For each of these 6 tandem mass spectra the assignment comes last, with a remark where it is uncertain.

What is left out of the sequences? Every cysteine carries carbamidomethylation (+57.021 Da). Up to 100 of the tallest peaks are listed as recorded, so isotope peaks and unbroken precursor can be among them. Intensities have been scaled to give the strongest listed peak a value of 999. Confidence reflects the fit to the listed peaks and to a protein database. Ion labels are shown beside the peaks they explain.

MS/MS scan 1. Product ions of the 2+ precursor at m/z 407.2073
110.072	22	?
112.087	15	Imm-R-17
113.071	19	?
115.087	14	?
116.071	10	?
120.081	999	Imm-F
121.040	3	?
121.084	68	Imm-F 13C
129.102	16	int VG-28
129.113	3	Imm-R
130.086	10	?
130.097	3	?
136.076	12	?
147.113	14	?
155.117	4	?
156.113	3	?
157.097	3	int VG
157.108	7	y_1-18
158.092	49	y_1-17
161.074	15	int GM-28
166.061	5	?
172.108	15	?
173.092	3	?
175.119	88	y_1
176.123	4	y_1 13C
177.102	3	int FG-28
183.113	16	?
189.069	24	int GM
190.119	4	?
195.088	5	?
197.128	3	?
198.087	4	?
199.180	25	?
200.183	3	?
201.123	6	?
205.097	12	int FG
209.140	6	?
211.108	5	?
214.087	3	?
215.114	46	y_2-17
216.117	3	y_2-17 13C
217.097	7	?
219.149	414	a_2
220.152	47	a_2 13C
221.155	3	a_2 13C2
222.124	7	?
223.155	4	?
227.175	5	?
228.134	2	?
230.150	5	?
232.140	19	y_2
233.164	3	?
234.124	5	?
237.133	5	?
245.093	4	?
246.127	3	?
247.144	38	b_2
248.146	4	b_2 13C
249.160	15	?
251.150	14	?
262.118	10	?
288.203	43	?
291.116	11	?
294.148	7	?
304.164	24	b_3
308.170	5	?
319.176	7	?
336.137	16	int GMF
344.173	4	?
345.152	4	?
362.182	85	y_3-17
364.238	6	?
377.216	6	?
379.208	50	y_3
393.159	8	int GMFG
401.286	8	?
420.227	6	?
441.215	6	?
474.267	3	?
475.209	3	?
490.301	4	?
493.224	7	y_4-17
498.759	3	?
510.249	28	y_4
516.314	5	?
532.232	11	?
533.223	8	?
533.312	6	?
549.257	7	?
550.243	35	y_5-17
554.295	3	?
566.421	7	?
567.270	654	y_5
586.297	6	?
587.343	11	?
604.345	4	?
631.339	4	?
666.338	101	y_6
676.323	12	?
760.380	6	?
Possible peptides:
- FVGMFGR | 95%
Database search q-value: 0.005
Order taken from the database: none

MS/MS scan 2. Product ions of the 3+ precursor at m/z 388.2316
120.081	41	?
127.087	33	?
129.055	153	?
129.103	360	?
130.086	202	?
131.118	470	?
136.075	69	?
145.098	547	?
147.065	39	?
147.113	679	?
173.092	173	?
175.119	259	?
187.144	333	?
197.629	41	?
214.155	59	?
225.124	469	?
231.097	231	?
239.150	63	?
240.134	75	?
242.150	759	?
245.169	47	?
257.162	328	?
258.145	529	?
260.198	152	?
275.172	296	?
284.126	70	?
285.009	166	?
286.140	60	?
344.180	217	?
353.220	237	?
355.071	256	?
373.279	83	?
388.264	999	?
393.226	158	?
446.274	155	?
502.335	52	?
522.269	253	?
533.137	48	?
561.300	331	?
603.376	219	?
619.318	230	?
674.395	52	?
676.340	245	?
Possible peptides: no peptide assigned

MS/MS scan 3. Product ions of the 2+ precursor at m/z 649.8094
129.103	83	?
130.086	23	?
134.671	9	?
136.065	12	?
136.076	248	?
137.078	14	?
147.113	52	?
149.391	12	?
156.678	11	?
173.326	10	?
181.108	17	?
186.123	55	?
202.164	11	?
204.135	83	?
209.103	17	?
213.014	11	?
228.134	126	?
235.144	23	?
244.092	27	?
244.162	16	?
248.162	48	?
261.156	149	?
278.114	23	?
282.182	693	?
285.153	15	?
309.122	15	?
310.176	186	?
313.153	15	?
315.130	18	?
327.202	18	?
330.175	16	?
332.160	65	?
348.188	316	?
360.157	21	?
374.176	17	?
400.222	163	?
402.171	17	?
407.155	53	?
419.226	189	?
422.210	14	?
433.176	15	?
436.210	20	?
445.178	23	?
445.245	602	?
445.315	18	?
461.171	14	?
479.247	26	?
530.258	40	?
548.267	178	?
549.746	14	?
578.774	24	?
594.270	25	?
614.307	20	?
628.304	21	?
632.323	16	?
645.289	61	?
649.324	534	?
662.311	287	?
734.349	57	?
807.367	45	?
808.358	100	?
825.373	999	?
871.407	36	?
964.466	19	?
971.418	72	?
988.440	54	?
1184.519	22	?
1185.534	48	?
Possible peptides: unidentified

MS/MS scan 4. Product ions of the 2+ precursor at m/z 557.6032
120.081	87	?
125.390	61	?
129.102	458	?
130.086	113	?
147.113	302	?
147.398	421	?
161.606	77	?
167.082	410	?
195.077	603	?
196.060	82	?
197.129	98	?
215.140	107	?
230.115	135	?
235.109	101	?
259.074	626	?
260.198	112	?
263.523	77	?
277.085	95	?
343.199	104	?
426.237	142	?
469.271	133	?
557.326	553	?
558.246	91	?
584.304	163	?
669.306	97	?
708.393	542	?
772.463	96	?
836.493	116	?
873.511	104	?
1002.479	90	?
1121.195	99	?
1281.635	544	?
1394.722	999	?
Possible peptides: no reliable match

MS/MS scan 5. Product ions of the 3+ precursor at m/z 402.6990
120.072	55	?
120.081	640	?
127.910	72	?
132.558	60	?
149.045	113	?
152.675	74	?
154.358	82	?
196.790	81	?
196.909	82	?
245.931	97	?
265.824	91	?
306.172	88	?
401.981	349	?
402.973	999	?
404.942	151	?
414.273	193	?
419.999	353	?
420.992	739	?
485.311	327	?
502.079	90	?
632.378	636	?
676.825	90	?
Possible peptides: no reliable match

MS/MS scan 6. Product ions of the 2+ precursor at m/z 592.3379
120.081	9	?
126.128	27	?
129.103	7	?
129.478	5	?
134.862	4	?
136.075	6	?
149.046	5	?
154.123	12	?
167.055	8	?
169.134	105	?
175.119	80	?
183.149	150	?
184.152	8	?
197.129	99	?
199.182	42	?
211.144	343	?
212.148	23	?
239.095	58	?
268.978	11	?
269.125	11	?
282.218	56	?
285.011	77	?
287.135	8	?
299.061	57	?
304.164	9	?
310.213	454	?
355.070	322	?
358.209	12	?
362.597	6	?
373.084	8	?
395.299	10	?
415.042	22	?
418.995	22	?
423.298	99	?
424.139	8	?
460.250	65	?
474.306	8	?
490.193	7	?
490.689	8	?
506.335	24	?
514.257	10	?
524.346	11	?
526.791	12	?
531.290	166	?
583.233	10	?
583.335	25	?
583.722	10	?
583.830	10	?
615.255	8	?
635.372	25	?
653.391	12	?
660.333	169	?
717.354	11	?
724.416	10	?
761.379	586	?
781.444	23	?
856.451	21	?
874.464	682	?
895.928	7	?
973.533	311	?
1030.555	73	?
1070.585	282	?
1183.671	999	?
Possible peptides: unassigned

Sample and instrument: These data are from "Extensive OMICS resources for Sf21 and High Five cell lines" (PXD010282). Organisms in this study: Spodoptera frugiperda and Trichoplusia ni. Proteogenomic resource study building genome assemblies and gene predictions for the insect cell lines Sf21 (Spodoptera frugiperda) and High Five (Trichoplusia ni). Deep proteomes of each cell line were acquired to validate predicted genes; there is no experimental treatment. Proteins were proteolysed with trypsin. Charge deconvolution was applied to those fragments whose charge was readable.